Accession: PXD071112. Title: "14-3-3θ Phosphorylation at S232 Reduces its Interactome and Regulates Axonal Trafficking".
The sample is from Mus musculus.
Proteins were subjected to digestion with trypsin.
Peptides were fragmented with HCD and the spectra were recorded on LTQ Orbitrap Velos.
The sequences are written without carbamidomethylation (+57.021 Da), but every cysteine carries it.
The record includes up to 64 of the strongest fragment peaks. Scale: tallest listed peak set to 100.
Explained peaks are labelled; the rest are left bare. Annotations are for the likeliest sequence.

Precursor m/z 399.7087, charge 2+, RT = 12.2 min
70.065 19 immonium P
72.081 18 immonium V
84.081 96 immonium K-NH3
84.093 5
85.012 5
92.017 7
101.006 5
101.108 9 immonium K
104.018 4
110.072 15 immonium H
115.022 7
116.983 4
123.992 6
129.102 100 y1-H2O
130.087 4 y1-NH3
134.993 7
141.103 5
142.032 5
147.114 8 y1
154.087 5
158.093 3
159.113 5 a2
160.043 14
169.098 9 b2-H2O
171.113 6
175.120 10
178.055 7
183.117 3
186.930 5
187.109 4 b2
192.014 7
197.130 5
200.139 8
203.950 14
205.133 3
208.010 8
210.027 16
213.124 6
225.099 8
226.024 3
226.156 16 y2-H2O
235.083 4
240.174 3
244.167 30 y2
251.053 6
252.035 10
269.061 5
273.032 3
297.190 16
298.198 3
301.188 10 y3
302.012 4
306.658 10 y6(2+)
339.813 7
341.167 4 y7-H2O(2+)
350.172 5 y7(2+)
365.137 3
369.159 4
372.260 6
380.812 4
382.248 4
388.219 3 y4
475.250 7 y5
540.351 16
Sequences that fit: {"VSHSSGPK": 0.99}
Modified residues: none
Elemental formula: C33H55N11O12
Theoretical neutral mass: 797.4032 Da
Precursor error: -0.4 ppm
Explained intensity: 56%
From protein: Rho GTPase-activating protein 23 (Arhgap23, Q69ZH9)
Residues whose order the peaks leave open: none